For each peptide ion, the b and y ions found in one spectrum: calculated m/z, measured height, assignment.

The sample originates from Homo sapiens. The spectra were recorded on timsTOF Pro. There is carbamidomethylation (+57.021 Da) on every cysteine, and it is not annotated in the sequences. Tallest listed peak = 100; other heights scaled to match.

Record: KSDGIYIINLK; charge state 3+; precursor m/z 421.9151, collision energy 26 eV
260.197  56 <y2+>
374.240  49 <y3+>
388.183  48 <b4+>
487.324  60 <y4+>
501.267  44 <b5+>
600.408  100 <y5+>
664.330  58 <b6+>
763.471  33 <y6+>
777.414  36 <b7+>

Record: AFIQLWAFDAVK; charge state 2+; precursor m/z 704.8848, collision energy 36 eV
432.245  70 <y4+>
460.255  85 <b4+>
573.340  61 <b5+>
579.314  100 <y5+>
650.351  74 <y6+>
830.456  60 <b7+>
836.430  53 <y7+>
949.514  40 <y8+>
1077.573  48 <y9+>
1190.657  41 <y10+>

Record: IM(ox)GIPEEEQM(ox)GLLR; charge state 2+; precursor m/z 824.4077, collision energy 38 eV
261.127  28 <b2+>
318.148  71 <b3+>
401.287  35 <y3+>
431.232  86 <b4+>
733.403  75 <y6+>
786.370  28 <b7+>
862.445  38 <y7+>
991.488  60 <y8+>
1043.471  49 <b9+>
1190.507  38 <b10+>
1217.583  100 <y10+>
1387.689  36 <y12+>